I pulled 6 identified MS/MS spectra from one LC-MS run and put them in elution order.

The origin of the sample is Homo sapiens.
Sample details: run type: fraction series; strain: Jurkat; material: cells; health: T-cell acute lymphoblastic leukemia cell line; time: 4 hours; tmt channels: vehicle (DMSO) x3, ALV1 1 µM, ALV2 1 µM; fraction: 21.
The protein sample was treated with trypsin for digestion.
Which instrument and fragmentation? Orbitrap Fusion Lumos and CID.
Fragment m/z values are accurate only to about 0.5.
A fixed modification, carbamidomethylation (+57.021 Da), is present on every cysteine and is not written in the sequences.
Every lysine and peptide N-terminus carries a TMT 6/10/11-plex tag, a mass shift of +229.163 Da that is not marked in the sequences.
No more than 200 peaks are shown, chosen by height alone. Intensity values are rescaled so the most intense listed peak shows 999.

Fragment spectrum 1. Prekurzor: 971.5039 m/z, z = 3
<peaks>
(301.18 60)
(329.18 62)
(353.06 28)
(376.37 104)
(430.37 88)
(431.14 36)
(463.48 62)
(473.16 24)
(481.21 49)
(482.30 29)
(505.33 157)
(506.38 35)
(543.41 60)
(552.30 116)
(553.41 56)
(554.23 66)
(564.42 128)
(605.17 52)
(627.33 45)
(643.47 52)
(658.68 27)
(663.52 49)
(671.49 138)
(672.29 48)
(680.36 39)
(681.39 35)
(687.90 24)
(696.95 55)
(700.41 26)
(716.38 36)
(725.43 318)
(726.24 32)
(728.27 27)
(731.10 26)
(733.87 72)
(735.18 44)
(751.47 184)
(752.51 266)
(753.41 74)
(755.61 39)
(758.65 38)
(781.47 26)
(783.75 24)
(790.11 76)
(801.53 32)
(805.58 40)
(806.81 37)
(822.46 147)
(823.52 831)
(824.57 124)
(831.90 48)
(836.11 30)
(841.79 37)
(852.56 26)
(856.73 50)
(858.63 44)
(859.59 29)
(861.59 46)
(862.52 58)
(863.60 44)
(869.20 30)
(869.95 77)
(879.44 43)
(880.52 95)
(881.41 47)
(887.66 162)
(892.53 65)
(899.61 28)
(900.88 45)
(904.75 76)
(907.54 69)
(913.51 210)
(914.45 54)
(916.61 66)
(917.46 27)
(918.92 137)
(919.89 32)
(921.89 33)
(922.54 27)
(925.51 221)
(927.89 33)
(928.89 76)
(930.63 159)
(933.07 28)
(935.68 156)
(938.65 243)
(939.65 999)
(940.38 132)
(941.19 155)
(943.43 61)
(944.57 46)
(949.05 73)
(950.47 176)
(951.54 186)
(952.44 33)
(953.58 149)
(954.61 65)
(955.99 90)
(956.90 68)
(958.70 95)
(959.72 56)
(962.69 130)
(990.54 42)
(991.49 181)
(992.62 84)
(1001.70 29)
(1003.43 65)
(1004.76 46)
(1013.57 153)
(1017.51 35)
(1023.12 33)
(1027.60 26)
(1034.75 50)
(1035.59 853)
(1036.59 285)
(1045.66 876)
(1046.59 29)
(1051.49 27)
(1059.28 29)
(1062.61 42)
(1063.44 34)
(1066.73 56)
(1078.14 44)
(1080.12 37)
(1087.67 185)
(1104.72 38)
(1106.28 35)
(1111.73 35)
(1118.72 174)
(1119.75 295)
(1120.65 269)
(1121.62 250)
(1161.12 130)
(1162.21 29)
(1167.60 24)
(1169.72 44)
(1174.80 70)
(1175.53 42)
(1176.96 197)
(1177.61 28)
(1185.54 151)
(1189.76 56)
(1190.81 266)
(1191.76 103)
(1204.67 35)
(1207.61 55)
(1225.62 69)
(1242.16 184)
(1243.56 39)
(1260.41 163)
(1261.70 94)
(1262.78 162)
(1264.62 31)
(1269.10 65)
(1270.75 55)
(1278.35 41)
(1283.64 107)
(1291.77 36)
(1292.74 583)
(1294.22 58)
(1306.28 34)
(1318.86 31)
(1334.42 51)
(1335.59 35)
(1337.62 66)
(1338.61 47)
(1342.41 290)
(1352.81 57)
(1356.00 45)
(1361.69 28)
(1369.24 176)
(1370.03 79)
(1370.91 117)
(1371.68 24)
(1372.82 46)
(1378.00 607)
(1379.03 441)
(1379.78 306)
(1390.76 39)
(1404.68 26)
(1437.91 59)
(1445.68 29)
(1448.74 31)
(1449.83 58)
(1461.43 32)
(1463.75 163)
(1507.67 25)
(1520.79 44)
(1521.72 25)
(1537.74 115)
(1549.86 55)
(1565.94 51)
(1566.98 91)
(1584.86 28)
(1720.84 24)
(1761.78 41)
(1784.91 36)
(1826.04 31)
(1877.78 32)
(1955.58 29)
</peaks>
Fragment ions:
  376.37 y1
  463.48 y2
  564.42 y3
  663.52 y4
  823.52 y5
  938.65 y6
  1035.59 y7
  1449.83 y9
  725.43 y9^2
  1826.04 y12
  913.51 y12^2
  1013.57 y14^2
  1185.54 y17^2
  1242.16 y18^2
  1292.74 y19^2
  430.37 b2
  543.41 b3
  671.49 b4
  758.65 b5
  887.66 b6
  958.70 b7
  1087.67 b8
  1174.80 b9
  1463.75 b11
  1520.79 b12
  939.65 b13^2
  1045.66 b15^2
  1283.64 y19-H2O^2
  1260.41 b19-H2O^2
  930.63 b13-H2O^2 or a7
  824.57 y5 13C
  959.72 b7 13C
  1036.59 y7 13C
  1521.72 b12 13C
Best match: VTLQSEAESCEGKPDCVTSK - 99%
Bonds covered: 18 of 19
Protein: Isoform 3 of E3 SUMO-protein ligase ZNF451 (ZNF451, Q9Y4E5-4)
Protein positions: 274-293
Organism: Homo sapiens

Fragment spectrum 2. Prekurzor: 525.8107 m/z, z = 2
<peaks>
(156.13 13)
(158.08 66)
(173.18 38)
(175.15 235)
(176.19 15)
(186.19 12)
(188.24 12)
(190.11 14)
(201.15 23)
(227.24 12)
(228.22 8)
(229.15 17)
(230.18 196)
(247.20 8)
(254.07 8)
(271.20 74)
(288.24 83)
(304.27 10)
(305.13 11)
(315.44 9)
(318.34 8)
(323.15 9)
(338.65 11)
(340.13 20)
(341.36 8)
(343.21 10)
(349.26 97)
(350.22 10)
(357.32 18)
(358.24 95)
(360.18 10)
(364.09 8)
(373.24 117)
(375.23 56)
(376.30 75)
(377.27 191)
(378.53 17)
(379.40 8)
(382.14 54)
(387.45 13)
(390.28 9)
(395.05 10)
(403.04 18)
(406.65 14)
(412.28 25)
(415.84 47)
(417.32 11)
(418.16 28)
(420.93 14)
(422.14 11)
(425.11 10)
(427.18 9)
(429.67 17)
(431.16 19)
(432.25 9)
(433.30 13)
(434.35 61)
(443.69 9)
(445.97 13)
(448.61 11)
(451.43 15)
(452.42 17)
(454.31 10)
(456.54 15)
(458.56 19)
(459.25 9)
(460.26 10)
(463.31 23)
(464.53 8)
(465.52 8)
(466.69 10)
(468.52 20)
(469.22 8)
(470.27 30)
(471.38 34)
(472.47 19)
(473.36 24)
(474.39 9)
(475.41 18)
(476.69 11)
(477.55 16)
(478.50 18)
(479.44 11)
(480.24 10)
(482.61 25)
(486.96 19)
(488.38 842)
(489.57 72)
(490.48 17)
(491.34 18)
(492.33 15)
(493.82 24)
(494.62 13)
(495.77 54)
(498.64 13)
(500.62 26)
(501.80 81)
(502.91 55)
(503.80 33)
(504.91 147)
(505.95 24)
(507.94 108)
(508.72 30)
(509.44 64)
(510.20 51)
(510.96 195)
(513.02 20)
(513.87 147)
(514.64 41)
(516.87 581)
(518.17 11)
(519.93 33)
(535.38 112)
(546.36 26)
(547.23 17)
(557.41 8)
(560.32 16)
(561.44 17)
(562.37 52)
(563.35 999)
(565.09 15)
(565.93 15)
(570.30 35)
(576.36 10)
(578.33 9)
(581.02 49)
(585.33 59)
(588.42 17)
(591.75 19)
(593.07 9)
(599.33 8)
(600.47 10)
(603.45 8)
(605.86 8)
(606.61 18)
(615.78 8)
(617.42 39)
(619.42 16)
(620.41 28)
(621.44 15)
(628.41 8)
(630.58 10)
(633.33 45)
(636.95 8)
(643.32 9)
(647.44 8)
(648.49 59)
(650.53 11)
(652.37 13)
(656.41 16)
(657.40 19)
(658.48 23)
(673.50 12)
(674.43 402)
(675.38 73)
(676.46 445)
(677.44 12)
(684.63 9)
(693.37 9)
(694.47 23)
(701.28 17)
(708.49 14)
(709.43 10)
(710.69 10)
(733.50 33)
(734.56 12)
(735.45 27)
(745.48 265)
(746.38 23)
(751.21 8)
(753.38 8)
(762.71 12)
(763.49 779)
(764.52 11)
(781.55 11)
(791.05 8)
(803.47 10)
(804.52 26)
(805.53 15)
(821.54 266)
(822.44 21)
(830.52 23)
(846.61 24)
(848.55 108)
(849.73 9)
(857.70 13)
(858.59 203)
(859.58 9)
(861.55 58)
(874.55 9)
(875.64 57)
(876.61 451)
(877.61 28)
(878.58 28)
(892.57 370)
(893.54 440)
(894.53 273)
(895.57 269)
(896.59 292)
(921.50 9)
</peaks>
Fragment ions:
  175.15 y1
  288.24 y2
  375.23 y3
  488.38 y4
  617.42 y5
  674.43 y6
  377.27 b1
  434.35 b2
  563.35 b3
  676.46 b4
  763.49 b5
  876.61 b6
  271.20 y2-NH3
  358.24 y3-NH3
  470.27 y4-H2O
  471.38 y4-NH3
  658.48 b4-H2O
  745.48 b5-H2O
  858.59 b6-H2O
  349.26 a1
  535.38 a3
  648.49 a4
  735.45 a5
  848.55 a6
  516.87 parent-H2O^2
  489.57 y4 13C
  675.38 y6 13C
  677.44 b4 13C
  746.38 b5-H2O 13C
  764.52 b5 13C
  859.58 b6-H2O 13C
  877.61 b6 13C
Best match: FGEISLR - 99%
Bonds covered: 6 of 6
Protein: Putative RNA-binding protein 15B (RBM15B, Q8NDT2)
Protein positions: 166-172
Organism: Homo sapiens

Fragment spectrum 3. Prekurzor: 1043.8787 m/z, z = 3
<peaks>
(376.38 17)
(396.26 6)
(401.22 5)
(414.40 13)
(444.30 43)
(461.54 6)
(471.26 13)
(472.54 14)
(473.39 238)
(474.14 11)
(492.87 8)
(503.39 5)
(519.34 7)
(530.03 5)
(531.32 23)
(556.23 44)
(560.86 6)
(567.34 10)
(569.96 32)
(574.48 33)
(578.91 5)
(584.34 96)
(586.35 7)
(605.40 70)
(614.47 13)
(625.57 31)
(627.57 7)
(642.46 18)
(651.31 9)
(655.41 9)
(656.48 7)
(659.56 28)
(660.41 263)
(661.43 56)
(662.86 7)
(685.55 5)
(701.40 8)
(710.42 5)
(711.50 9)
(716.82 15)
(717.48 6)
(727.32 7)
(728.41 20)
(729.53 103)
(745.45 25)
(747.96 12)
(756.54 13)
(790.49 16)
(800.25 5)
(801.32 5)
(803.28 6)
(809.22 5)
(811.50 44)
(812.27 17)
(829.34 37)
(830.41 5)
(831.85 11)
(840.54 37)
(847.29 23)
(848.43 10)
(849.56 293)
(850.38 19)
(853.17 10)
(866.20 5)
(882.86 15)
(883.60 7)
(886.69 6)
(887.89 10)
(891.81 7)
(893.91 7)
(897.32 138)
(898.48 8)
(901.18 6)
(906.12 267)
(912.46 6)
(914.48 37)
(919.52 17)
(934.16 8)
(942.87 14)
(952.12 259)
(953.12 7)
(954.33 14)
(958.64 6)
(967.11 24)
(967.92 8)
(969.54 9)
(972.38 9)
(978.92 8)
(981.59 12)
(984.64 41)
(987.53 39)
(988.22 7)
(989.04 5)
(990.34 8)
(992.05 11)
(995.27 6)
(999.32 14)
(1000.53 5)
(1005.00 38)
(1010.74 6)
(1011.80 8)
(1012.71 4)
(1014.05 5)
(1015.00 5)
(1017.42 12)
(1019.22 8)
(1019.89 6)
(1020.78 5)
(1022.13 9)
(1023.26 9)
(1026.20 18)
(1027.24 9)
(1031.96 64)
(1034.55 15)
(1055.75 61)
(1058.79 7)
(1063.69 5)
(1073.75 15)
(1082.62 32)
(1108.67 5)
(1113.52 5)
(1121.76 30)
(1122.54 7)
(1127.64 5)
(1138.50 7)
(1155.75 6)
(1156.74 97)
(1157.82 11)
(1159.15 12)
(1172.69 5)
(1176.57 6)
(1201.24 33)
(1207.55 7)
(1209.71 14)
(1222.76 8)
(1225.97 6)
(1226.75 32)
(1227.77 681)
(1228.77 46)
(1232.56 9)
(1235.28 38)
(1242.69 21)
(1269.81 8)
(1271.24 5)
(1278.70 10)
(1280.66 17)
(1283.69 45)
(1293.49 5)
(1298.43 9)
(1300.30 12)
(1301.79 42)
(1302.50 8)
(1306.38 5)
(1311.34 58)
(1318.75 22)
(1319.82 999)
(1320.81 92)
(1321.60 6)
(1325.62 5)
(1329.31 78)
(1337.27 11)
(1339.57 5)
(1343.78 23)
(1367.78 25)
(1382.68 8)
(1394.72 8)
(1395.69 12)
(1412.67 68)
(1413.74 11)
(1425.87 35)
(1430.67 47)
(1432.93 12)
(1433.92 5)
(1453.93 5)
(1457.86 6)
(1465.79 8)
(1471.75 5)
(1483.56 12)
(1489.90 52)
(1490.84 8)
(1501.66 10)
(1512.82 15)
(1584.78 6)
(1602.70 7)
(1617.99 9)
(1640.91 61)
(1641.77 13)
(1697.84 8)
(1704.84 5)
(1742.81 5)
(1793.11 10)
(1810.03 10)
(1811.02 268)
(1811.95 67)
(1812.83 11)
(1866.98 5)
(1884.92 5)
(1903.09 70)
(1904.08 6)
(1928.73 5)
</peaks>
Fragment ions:
  473.39 y2
  574.48 y3
  1121.76 y8
  1319.82 y10
  660.41 y10^2
  1489.90 y12
  745.45 y12^2
  1903.09 y16
  952.12 y16^2
  987.53 y17^2
  1201.24 y22^2
  1343.78 y25^2
  444.30 b2
  531.32 b3
  729.53 b5
  984.64 b8
  1055.75 b9
  1156.74 b10
  1227.77 b11
  1425.87 b13
  1640.91 b15
  849.56 b16^2
  1811.02 b17
  906.12 b17^2
  1235.28 b23^2
  1329.31 b25^2
  1301.79 y10-H2O
  1242.69 y23-H2O^2
  840.54 b16-H2O^2
  897.32 b17-H2O^2 or b7
  1157.82 b10 13C
  1228.77 b11 13C
  1320.81 y10 13C
  1490.84 y12 13C
  1641.77 b15 13C
  1811.95 b17 13C
  1904.08 y16 13C
Best match: TLSPTPASATAPTSQGIPTSDEESTPK - 99%
Bonds covered: 15 of 26
Protein: Inner centromere protein (INCENP, Q9NQS7)
Protein positions: 195-221
Organism: Homo sapiens

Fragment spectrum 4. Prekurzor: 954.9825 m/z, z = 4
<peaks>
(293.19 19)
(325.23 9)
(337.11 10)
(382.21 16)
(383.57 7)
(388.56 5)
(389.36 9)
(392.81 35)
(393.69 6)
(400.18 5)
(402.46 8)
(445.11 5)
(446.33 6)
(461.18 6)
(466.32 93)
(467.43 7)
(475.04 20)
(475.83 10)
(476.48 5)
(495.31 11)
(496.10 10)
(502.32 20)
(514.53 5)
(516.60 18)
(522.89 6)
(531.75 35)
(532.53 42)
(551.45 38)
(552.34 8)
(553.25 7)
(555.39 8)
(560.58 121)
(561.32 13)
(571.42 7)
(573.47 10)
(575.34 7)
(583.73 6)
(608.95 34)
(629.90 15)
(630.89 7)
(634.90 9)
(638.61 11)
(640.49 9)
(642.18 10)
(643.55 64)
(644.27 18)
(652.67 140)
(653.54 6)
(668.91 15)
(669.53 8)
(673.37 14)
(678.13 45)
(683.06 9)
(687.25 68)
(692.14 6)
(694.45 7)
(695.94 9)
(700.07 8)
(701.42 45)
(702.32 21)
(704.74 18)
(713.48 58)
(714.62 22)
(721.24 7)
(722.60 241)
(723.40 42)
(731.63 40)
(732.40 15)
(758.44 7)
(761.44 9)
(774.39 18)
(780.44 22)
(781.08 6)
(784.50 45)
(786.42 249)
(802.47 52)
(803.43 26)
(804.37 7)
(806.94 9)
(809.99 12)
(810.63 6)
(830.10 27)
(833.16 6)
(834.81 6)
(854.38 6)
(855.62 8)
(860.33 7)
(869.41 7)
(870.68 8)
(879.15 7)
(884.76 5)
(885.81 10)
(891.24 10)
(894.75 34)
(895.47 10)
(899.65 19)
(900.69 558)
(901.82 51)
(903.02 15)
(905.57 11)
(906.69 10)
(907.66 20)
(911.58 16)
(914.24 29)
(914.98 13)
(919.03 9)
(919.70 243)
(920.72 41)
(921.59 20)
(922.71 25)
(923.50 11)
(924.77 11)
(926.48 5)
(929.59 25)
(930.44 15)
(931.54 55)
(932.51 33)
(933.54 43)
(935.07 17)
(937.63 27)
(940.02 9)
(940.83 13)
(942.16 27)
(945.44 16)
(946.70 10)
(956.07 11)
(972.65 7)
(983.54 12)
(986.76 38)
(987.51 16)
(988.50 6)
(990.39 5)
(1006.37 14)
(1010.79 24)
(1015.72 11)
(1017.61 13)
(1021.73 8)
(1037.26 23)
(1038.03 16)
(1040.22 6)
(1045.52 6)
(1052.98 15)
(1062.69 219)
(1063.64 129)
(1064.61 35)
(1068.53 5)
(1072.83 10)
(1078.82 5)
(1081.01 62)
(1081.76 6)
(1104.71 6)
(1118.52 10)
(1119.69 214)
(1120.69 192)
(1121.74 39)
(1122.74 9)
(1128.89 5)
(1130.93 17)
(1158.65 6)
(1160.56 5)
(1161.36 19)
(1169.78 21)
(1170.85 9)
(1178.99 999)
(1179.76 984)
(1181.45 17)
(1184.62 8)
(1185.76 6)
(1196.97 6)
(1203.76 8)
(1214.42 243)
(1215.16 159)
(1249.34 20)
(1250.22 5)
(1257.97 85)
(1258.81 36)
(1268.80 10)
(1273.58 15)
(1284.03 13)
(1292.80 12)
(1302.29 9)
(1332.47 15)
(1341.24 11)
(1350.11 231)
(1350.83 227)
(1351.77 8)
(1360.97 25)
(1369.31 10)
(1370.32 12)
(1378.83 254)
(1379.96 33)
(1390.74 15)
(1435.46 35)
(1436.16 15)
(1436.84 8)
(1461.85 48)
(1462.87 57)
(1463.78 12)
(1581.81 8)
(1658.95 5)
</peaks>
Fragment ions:
  986.76 y19^2
  1037.26 y20^2
  1178.99 y23^2
  786.42 y23^3
  1214.42 y24^2
  1257.97 y25^2
  1350.11 y27^2
  701.42 b6
  802.47 b7
  1062.69 b9
  1119.69 b10
  560.58 b10^2
  1461.85 b14
  931.54 b8-H2O
  702.32 b6 13C
  803.43 b7 13C
  1063.64 b9 13C
  1120.69 b10 13C
Best match: AGSAGQTFLGPSSAPVSTDSPSLGGSQTLFHTSGQPR - 90%
Bonds covered: 9 of 36
Protein: Mastermind-like protein 1 (MAML1, Q92585)
Protein positions: 319-355
Organism: Homo sapiens

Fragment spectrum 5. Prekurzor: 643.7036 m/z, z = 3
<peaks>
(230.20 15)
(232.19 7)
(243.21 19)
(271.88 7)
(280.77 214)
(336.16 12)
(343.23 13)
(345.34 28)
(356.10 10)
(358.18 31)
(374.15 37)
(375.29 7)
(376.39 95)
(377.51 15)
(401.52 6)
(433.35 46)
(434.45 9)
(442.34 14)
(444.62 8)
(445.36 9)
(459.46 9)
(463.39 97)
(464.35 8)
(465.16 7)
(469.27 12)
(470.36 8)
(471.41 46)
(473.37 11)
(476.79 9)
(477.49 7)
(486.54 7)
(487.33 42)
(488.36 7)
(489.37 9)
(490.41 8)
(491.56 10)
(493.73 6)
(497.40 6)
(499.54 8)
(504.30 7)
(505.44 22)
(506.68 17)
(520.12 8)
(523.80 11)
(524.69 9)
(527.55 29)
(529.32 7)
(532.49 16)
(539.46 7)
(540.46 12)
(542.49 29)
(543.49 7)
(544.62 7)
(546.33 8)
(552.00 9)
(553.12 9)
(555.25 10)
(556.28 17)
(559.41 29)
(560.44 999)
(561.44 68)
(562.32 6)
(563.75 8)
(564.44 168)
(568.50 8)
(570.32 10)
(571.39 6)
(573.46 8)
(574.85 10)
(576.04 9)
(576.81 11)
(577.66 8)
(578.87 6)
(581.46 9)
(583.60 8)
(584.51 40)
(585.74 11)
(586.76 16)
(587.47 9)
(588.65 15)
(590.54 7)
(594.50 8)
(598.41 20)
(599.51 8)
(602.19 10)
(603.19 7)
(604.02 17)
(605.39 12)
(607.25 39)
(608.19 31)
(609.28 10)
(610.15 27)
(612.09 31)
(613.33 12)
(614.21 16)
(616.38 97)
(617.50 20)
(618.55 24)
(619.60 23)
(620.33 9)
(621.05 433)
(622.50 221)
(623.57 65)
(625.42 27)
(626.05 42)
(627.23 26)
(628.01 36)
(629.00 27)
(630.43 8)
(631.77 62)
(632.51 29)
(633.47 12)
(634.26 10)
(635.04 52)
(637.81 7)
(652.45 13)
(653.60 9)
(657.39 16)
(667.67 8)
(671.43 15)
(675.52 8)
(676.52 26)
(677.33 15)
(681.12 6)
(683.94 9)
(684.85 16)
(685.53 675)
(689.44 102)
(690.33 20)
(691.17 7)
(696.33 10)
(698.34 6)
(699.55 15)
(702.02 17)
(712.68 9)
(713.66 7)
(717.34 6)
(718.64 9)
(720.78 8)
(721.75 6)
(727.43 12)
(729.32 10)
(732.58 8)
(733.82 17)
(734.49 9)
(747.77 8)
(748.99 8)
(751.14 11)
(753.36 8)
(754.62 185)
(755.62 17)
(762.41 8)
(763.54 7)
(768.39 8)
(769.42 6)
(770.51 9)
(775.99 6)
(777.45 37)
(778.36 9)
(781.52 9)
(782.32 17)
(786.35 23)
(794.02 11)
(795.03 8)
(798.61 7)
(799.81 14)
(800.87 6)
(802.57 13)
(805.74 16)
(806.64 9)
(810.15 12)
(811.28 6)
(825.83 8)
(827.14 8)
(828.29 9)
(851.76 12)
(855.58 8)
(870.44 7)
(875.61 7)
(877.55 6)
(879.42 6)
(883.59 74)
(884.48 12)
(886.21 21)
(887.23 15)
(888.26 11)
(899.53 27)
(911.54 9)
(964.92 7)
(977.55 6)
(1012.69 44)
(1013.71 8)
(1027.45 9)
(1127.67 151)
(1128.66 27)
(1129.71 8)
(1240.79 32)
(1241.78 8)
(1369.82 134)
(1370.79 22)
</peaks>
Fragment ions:
  376.39 y1
  463.39 y2
  560.44 y3
  280.77 y3^2
  689.44 y4
  345.34 y4^2
  471.41 b2
  584.51 b3
  754.62 b5
  883.59 b6
  1012.69 b7
  1127.67 b8
  564.44 b8^2
  1240.79 b9
  621.05 b9^2
  1369.82 b10
  685.53 b10^2
  777.45 b12^2
  542.49 y3-H2O
  899.53 y6-H2O
  433.35 b6-H2O^2
  612.09 b9-H2O^2
  676.52 b10-H2O^2
  377.51 y1 13C
  464.35 y2 13C
  543.49 y3-H2O 13C
  561.44 y3 13C
  690.33 y4 13C
  755.62 b5 13C
  884.48 b6 13C
  1013.71 b7 13C
  1128.66 b8 13C
  1241.78 b9 13C
  1370.79 b10 13C
Best match: LQLGIEEDLEPSK - 99%
Bonds covered: 10 of 12
Protein: Isoform 8 of Ubiquitin carboxyl-terminal hydrolase 48 (USP48, Q86UV5-8)
Protein positions: 382-394
Organism: Homo sapiens

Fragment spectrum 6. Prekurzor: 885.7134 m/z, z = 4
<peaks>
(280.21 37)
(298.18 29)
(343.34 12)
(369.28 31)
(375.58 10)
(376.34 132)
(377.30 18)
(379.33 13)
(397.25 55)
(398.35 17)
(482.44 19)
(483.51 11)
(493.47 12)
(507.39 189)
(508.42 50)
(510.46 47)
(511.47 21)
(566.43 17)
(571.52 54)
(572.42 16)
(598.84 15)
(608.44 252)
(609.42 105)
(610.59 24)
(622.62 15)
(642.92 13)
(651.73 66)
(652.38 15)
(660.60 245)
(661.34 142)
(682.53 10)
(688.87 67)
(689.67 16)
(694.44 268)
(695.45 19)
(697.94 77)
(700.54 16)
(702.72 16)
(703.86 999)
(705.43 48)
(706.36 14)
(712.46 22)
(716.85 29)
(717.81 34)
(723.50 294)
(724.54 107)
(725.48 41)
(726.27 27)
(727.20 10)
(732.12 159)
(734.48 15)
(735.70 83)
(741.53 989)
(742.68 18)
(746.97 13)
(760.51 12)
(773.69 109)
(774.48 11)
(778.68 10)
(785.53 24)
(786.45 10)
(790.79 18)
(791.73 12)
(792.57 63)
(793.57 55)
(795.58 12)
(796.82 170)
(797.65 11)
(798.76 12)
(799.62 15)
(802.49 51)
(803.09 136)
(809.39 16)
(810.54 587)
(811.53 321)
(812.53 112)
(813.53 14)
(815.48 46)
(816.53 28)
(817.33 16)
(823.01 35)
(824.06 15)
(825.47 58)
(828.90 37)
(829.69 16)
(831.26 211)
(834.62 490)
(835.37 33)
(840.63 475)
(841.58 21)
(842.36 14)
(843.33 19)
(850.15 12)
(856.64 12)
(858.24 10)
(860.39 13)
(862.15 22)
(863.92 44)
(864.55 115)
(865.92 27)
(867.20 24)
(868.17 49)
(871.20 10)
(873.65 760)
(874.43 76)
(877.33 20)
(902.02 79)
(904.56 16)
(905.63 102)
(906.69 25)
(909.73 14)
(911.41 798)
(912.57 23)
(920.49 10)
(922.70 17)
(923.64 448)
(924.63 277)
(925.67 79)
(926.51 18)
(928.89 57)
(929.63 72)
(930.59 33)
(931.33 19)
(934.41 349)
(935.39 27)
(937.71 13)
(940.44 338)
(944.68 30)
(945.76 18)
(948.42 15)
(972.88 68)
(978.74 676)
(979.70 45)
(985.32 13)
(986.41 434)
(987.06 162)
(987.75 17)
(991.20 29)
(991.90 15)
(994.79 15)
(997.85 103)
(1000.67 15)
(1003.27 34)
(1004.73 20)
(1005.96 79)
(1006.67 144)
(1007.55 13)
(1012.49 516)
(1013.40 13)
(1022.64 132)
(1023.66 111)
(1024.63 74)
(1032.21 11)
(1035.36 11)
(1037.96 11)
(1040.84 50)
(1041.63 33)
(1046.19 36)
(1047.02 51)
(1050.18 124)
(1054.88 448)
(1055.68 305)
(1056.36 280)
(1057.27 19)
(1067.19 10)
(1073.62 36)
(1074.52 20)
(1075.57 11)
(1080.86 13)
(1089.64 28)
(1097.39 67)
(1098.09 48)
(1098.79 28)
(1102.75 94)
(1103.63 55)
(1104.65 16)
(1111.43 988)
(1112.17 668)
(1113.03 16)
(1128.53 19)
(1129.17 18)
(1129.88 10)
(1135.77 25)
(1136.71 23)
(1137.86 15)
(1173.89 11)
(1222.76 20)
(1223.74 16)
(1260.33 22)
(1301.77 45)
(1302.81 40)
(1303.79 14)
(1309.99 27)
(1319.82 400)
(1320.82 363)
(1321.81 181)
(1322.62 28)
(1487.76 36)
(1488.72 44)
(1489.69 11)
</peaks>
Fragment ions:
  376.34 y1
  507.39 y2
  608.44 y3
  723.50 y4
  810.54 y5
  923.64 y6
  1022.64 y7
  1135.77 y8
  1319.82 y10
  660.60 y10^2
  571.52 b3
  815.48 b5
  944.68 b6
  1073.62 b7
  1487.76 b11
  986.41 b15^2
  1054.88 b16^2
  1111.43 b17^2
  773.69 b18^3
  705.43 y4-H2O
  905.63 y6-H2O
  377.30 y1 13C
  508.42 y2 13C
  572.42 b3 13C
  609.42 y3 13C
  706.36 y4-H2O 13C
  724.54 y4 13C
  811.53 y5 13C
  816.53 b5 13C
  906.69 y6-H2O 13C
  924.63 y6 13C
  945.76 b6 13C
  1074.52 b7 13C
  1320.82 y10 13C
Best match: IIDEDEEVEADRNVNHLPSLVLSDTMK - 99%
Bonds covered: 17 of 26
Protein: Coiled-coil domain-containing protein 117 (CCDC117, Q8IWD4)
Protein positions: 156-182
Organism: Homo sapiens